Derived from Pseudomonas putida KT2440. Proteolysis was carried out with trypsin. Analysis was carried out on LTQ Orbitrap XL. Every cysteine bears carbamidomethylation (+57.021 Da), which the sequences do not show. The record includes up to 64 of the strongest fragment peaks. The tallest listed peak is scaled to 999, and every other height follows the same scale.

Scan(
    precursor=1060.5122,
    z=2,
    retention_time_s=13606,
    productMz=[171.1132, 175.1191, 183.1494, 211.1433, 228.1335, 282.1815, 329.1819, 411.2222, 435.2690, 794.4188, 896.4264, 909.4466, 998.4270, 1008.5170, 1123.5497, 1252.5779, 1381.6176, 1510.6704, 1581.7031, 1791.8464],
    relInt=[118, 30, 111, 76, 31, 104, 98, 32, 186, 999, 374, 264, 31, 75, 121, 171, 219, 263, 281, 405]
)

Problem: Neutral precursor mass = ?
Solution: First m/z − 1.00728, then × 2: 2119.010 Da.

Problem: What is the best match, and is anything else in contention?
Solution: VAGTPLAEEEDVDPFDFIR - very high

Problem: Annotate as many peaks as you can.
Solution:
175.1191: y1+ +R
435.2690: y3+ +FI
794.4188: y6+ +PFD
909.4466: y7+ +D
1008.5170: y8+ +V
1123.5497: y9+ +D
1252.5779: y10+ +E
1381.6176: y11+ +E
1510.6704: y12+ +E
1581.7031: y13+ +A
1791.8464: y15+ +PL
896.4264: y15++
171.1132: b2+ +VA
228.1335: b3+ +G
329.1819: b4+ +T
183.1494: internal PL-CO
211.1433: internal PL
282.1815: internal PLA
411.2222: internal PLAE